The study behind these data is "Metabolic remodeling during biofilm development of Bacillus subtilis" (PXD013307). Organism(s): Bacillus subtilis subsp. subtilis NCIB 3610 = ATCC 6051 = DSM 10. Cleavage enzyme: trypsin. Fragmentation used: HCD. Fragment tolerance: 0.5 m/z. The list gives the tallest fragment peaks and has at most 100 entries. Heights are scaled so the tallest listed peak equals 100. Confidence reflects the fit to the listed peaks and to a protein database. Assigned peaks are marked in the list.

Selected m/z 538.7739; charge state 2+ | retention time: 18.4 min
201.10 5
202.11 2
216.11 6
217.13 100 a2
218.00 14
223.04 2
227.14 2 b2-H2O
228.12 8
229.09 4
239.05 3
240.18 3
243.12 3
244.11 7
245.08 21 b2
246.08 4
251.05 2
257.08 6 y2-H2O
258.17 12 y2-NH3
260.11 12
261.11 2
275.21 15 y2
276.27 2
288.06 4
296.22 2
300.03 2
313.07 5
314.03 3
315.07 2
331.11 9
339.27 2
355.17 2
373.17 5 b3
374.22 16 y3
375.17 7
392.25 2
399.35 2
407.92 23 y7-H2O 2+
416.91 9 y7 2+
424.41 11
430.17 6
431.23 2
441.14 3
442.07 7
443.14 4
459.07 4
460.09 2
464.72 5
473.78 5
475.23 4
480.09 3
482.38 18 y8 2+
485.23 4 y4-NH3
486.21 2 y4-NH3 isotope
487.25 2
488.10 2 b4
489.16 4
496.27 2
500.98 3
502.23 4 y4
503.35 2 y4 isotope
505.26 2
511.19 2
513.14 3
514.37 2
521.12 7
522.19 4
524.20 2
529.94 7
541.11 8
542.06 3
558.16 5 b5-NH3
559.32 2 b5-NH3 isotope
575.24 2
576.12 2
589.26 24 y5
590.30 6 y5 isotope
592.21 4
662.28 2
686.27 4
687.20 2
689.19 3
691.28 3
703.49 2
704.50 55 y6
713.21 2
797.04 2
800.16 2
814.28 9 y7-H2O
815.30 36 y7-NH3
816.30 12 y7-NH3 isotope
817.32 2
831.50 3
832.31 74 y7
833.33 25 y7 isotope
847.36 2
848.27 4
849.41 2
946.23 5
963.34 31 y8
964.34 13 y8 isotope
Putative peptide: IMQDSQVQK
Match confidence: high, 99%
Mods: none
Formula: C44H77N13O16S
Calculated mass: 1075.5332 Da
Backbone bonds with an ion: 7 of 8
Protein match: Putative ATP-dependent helicase YeeB (yeeB, O34469)
Protein positions: 467-475
Taxon: Bacillus subtilis
Order not shown by the fragments: Q8-K9